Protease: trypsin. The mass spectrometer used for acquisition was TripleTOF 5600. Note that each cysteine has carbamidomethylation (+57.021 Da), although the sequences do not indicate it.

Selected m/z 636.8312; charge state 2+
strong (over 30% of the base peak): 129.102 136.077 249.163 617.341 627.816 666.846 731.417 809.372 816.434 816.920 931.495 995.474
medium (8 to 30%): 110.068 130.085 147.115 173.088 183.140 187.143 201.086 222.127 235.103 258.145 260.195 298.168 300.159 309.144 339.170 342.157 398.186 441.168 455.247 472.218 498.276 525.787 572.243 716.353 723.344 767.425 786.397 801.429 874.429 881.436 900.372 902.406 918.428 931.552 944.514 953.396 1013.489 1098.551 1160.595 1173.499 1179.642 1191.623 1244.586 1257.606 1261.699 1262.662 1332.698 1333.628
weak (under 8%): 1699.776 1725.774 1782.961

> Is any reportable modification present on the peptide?
Modifications to report: none.

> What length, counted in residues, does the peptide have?
Residue count: 11.

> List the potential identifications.
FGHTNVEDLLK (98%)

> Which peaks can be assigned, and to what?
147.115 y1, 260.195 y2, 617.341 y5, 931.495 y8, 342.157 b3, 900.372 b8, 1013.489 b9, 129.102 y1-H2O, 130.085 y1-NH3, 525.787 y9-H2O++, 995.474 b9-H2O, 627.816 prec-H2O++, 110.068 immonium H